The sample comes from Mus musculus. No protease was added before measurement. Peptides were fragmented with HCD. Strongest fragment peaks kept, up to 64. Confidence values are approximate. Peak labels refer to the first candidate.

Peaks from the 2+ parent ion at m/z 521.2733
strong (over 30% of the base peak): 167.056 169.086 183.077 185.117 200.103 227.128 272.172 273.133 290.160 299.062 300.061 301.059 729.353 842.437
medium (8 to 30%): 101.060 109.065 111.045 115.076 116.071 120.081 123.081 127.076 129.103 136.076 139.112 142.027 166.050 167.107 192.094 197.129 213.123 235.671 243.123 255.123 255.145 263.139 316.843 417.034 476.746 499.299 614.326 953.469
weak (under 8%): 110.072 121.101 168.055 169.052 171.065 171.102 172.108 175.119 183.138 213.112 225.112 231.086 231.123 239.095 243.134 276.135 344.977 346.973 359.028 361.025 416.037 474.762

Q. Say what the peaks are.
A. 175.119: y1, 272.172: y2, 499.299: y4, 614.326: y5, 729.353: y6, 842.437: y7, 200.103: b2, 255.145: y2-NH3, 953.469: y8-NH3, 476.746: y8-H2O^2+, 183.077: b2-NH3, 172.108: a2

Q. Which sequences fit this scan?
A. AQIDDNIPR
ID confidence: confident, 99%

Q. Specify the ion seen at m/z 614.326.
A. The identity of the m/z 614.326 peak is y5: the last 5 residues (DNIPR), charge 1+.

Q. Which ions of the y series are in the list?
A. y1, y2, y4, y5, y6 and y7.

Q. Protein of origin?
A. Dihydropyrimidinase-related protein 2 (Dpysl2, O08553), residues 544 to 552.